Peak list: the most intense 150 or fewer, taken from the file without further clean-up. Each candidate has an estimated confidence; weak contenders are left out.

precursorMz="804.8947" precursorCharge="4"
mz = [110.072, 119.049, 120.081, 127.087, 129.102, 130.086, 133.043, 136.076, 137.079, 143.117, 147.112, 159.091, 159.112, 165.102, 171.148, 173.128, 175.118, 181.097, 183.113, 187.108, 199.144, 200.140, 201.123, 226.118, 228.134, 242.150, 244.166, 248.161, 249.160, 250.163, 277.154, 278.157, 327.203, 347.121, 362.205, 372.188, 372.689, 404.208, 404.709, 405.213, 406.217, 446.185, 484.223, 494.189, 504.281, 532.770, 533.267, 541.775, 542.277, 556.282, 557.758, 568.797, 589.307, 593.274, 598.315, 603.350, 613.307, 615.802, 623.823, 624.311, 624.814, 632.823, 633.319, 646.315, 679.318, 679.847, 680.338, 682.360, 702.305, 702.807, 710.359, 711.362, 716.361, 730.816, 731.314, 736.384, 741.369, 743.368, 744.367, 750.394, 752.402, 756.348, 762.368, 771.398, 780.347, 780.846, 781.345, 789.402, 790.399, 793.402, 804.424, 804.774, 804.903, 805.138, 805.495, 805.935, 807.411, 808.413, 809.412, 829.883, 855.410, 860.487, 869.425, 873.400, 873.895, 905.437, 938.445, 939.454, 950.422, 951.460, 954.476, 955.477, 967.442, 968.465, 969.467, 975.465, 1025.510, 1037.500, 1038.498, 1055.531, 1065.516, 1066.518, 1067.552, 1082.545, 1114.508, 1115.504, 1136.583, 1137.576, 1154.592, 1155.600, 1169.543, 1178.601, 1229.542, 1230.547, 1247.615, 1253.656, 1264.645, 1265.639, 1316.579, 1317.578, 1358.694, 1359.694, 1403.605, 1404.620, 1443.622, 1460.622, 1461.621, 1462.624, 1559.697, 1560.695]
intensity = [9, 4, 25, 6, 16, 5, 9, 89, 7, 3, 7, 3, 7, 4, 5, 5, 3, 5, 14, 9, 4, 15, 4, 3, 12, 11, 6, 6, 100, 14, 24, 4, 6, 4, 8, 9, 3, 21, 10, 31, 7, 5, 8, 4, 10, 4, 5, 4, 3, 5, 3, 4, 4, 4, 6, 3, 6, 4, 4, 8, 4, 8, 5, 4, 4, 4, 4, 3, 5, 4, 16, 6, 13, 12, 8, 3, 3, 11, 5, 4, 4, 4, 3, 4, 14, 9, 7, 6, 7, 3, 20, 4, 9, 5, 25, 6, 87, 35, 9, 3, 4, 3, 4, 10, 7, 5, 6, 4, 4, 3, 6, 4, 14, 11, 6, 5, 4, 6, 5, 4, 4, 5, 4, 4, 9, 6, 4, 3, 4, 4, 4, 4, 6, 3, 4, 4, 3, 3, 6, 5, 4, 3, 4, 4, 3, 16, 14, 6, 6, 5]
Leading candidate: YIQVVYLHNNNISVVGSSDFC(cam)PPGH(cam)NTK
Probability correct: 90%
Modifications: carbamidomethylation on C21 and carbamidomethylation on H25
Precursor mass error: +1.2 ppm
Explained intensity: 69%
Backbone bonds with an ion: 22 of 27
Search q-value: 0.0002
Protein match: Decorin (DCN, P07585)
Precursor neutral mass: 3215.550 Da
Residues whose order the peaks leave open: Y1-I2, Y6-L7, H8-N11
Assigned peaks: 110.072 immonium H, 120.081 immonium F, 129.102 y1-H2O, 130.086 y1-NH3, 133.043 immonium C(cam), 136.076 immonium Y, 137.079 immonium Y M+1, 147.112 y1, 159.112 internal-SV-CO, 171.148 internal-VV-CO, 173.128 internal-IS-CO, 183.113 internal-IS-H2O, 187.108 internal-SV, 199.144 internal-VV, 200.140 internal-QV-CO, 201.123 internal-IS, 228.134 internal-QV, 242.150 internal-IQ, 248.161 y2, 249.160 a2, 250.163 a2 M+1, 277.154 b2, 278.157 b2 M+1, 327.203 internal-QVV, 347.121 internal-GSSD, 362.205 y3, 404.208 y7++, 404.709 y7++ M+1, 405.213 b3, 406.217 b3 M+1, 484.223 y8++, 504.281 b4, 556.282 y4, 557.758 y9++, 603.350 b5, 613.307 y5, 679.847 b11++, 702.305 y12++, 702.807 y12++ M+1, 710.359 y6, 711.362 y6 M+1, 730.816 y13++, 731.314 y13++ M+1, 736.384 b12++, 771.398 b13-NH3++, 780.347 y14++, 780.846 y14++ M+1, 781.345 y14++ M+2, 789.402 y7-H2O, 807.411 y7, 808.413 y7 M+1, 809.412 y7 M+2, 829.883 y15++, 873.400 y16++, 873.895 y16++ M+1, 950.422 y8-NH3, 967.442 y8, 1114.508 y9, 1115.504 y9 M+1, 1169.543 y21++, 1229.542 y10, 1230.547 y10 M+1, 1316.579 y11, 1317.578 y11 M+1, 1358.694 b11, 1359.694 b11 M+1, 1403.605 y12, 1404.620 y12 M+1, 1460.622 y13, 1461.621 y13 M+1, 1462.624 y13 M+2, 1559.697 y14, 1560.695 y14 M+1

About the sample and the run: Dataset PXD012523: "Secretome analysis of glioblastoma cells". The sample was taken from Homo sapiens. Sample conditions: strain: LN308 glioblastoma cell line; material: conditioned medium (secretome); medium: serum-free DMEM; extract: ethanol-precipitated proteins, tryptic digest. Enzymatic digestion was performed using trypsin. Instrument used: Q Exactive. Fragmentation used: HCD.